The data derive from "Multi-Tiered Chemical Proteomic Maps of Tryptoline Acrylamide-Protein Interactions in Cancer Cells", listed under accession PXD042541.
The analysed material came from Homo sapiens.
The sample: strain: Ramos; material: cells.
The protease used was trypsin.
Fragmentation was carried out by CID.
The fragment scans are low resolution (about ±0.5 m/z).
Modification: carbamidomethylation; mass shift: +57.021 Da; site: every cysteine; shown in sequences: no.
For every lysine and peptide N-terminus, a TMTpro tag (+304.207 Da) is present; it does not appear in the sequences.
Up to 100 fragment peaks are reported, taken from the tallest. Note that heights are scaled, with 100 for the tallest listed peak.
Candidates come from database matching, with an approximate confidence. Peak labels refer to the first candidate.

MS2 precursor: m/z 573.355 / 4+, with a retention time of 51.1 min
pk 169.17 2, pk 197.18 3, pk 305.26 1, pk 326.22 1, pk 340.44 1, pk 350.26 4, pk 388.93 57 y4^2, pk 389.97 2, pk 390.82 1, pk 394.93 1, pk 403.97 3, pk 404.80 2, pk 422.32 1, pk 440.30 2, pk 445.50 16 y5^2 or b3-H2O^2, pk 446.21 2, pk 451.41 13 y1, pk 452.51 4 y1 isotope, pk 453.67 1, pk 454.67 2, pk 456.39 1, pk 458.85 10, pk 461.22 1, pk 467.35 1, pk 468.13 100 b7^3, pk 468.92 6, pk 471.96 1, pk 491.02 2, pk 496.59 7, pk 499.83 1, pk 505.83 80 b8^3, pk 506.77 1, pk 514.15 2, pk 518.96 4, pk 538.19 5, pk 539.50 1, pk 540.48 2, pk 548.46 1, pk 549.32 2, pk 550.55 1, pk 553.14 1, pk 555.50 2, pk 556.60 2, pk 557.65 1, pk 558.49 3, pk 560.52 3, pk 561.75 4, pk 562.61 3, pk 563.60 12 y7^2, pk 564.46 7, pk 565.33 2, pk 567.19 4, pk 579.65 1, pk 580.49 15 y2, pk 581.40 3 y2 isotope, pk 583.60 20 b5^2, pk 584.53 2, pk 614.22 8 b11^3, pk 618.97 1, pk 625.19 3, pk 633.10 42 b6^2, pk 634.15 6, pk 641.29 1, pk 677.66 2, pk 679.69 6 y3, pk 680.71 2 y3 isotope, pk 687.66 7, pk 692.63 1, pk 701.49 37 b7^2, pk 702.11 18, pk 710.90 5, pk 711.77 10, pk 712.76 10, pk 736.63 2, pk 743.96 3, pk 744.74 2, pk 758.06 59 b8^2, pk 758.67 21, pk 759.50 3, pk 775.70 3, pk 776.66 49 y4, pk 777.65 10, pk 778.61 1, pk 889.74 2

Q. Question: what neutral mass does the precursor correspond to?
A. From (m/z − 1.00728) × 4 we get 2289.391 Da.

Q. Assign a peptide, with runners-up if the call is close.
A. GKIEEVHLPVEK (very strong, 99%)